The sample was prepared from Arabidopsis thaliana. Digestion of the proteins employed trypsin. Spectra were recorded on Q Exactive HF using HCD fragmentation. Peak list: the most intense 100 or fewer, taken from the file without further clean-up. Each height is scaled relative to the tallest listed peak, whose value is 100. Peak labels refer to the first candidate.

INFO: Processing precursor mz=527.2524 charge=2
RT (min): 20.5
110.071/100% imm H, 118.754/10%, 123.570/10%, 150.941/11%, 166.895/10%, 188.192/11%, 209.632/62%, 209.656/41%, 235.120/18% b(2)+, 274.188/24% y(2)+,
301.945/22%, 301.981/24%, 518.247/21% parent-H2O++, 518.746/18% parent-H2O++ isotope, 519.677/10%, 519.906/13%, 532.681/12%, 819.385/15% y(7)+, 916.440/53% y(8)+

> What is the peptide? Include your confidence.
HPVDSDEVR, very strong

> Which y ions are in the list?
y2, y7 and y8.

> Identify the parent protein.
F9H16.4 protein (F9H16.4, Q9SYP0), residues 238 to 246 (other genes whose proteins hold it: 5).

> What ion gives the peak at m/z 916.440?
m/z 916.440 corresponds to y(8)+, i.e. the last 8 residues (PVDSDEVR), charge 1+.

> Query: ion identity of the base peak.
You are looking at imm H at m/z 110.071, which corresponds to the immonium ion of histidine.